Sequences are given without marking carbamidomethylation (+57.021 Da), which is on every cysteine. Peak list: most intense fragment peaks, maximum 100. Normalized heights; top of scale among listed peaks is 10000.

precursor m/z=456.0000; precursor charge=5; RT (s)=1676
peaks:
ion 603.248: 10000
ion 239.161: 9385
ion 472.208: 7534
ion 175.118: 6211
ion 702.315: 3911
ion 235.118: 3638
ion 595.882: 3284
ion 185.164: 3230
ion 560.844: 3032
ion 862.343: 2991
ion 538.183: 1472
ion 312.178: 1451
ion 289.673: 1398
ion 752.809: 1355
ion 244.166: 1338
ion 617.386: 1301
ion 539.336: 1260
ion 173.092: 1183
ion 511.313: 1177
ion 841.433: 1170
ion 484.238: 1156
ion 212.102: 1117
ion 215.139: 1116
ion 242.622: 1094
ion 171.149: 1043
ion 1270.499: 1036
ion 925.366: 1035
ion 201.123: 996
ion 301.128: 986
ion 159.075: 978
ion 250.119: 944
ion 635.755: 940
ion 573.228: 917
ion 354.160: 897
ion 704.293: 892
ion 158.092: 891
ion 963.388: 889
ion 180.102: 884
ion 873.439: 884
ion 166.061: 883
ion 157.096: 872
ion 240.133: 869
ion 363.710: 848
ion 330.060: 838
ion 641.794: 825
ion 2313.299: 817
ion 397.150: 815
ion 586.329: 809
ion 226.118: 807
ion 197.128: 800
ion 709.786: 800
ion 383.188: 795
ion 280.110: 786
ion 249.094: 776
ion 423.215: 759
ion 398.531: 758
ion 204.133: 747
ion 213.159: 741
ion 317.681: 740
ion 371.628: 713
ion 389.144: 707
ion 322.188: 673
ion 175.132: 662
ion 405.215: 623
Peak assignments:
mz,ion
603.248,y4
472.208,y3
175.118,y1
702.315,y5
862.343,y6
312.178,y2
752.809,y11²⁺
1270.499,y9
635.755,y9²⁺
704.293,y10²⁺
158.092,y1-NH3
963.388,y7
Best match: (+43.01)-ATGKAYHPHCFTCVMCHR 95%
Mods: carbamylation on the N-terminus | Molecular formula: C95H142N32O26S4 | Matched intensity: 36% | Source protein: Lipoma-preferred partner (LPP, Q93052) | Protein positions: 490-507 | Residues whose order the peaks leave open: A1-H7, C10-F11

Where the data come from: Origin (species): Homo sapiens. Sample conditions: material: saphenous vein tissue; clinical group: varicose vein; extract: 0.5 M NaCl extract. Digest: trypsin. Precursors were fragmented using HCD.